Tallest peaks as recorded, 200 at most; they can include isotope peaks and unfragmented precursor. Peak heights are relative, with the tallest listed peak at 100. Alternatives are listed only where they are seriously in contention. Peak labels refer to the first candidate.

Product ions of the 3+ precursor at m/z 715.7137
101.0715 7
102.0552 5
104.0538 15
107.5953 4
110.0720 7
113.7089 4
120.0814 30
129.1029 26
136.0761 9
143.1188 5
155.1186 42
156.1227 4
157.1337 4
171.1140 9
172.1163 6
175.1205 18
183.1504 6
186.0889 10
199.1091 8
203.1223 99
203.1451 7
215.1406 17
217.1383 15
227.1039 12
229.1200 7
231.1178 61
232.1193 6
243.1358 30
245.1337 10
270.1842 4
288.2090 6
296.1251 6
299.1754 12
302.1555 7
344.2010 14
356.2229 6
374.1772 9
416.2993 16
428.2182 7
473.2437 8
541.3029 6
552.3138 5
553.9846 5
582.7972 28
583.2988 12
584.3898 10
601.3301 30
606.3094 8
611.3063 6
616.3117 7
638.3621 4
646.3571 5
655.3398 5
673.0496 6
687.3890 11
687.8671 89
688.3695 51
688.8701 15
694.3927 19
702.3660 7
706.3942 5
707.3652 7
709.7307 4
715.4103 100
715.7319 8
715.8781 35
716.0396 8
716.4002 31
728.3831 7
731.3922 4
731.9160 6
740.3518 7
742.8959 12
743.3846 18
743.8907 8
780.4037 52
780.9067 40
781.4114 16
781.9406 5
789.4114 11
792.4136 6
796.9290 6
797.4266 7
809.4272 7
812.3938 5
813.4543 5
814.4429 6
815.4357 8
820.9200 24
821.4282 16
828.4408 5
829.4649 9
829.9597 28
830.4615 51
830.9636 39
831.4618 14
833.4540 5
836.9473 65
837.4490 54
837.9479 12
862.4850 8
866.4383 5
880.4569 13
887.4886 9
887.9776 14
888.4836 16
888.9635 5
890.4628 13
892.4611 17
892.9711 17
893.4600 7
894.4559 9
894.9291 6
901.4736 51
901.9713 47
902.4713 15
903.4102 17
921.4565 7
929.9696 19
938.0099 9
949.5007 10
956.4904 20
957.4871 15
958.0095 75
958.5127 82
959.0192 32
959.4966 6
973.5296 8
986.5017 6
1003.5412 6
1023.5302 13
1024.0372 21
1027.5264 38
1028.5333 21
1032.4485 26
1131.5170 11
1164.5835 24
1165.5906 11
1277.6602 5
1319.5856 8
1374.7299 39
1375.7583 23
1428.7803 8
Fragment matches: y(3) +RLK = 416.2993, y(5) +YD = 694.3927, y(6) +D = 809.4272, y(7) +F = 956.4904, y(8) +A = 1027.5264, y(9) +H = 1164.5835, y(9)^2 = 582.7972, y(10) +L = 1277.6602, y(11) +P = 1374.7299, y(11)^2 = 687.8671, y(13)^2 +GQ = 780.4037, y(14)^2 +L = 836.9473, y(15)^2 +E = 901.4736, y(16)^2 +L = 958.0095, y(17)^2 +M = 1023.5302, b(2) +VM = 231.1178, b(3) +L = 344.2010, b(4) +E = 473.2437, y(1)-18 = 129.1029, y(12)-18^2 = 742.8959, y(12)-17^2 = 743.3846, y(14)-17^2 = 828.4408, y(15)-18^2 = 892.4611, y(16)-17^2 = 949.5007, a(2) = 203.1223, internal LG-28 = 143.1188, internal LG = 171.1140, internal GQ = 186.0889, internal LE-28 = 215.1406, internal ML-28 = 217.1383, internal LE = 243.1358, internal ML = 245.1337, internal LGQ = 299.1754, internal MLE = 374.1772, internal ELGQ = 428.2182, imm(Q) = 101.0715, imm(E) = 102.0552, imm(M) = 104.0538, imm(H) = 110.0720, imm(F) = 120.0814, imm(Y) = 136.0761, b(2)+i = 232.1193, y(9)^2+i = 583.2988, y(11)^2+i = 688.3695, y(11)^2+2i = 688.8701, y(12)-17^2+i = 743.8907, y(13)^2+i = 780.9067, y(13)^2+2i = 781.4114, y(14)^2+i = 837.4490, y(14)^2+2i = 837.9479, y(15)^2+i = 901.9713, y(15)^2+2i = 902.4713, y(7)+i = 957.4871, y(16)^2+i = 958.5127, y(16)^2+2i = 959.0192, y(17)^2+i = 1024.0372, y(8)+i = 1028.5333, y(9)+i = 1165.5906
Peptide call: VMLELGQPLHAFDYDRLK (99%)
Modifications: none
Formula: C98H153N25O27S
Calculated mass: 2144.1088 Da
Explained intensity: 59%
Bond coverage: 13 of 17
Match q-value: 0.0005
Termini: one end was not made by the enzyme
Stretches of unproven order: G6-Q7, Y14-D15, R16-K18

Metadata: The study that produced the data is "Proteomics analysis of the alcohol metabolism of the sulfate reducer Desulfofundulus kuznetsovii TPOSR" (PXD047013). Organism(s): Desulfofundulus sp. TPOSR. Sample details: strain: TPOSR (DSM 110707); genome: GCF_011393055.1; material: cells; treatment: lactate (20 mM) as electron donor; time: mid-exponential phase. For digestion, trypsin was used. MS instrument: Orbitrap Exploris 480 | fragmentation: HCD.